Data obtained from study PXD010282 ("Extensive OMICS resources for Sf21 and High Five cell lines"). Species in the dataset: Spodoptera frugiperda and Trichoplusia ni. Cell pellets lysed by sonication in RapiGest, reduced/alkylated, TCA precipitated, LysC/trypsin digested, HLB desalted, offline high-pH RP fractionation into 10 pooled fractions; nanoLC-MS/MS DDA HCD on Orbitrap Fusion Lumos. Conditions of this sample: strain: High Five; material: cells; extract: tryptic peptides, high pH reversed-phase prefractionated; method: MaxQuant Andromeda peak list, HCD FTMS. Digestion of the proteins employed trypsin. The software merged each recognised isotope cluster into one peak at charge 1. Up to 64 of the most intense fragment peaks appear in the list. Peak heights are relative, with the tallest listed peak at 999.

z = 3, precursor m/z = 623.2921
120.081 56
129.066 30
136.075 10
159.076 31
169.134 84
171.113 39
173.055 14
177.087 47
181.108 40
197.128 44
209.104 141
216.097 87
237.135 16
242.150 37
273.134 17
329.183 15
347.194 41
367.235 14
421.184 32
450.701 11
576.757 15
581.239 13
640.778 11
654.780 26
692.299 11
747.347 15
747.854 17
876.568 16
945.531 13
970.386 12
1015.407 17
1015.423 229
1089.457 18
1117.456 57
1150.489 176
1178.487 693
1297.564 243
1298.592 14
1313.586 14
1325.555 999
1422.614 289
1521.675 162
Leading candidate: HAPDIHNDDYFPVLGAS 0.99
Chemical formula: C84H118N22O27
Error: +0.4 ppm
Intensity explained: 92%
Precursor neutral mass: 1866.854 Da
Cleavage: one end was not made by the enzyme
Stretches of unproven order: H1-A2, P3-D4, I5-D8, L14-G15, A16-S17
Marked peaks: 120.081 = immonium F; 129.066 = int(GA); 136.075 = immonium Y; 159.076 = y(2)-H2O+; 169.134 = int(PV-CO); 171.113 = int(LG); 177.087 = y(2)+; 181.108 = a(2)+; 197.128 = int(PV); 209.104 = b(2)+; 216.097 = y(3)-H2O+; 242.150 = int(LGA); 329.183 = y(4)-H2O+; 347.194 = y(4)+; 367.235 = int(PVLG); 421.184 = b(4)+; 450.701 = b(8)++; 581.239 = b(10)-NH3++; 692.299 = int(PDIHND); 1015.423 = b(9)+; 1150.489 = a(10)+; 1178.487 = b(10)+; 1297.564 = a(11)+; 1325.555 = b(11)+; 1422.614 = b(12)+; 1521.675 = b(13)+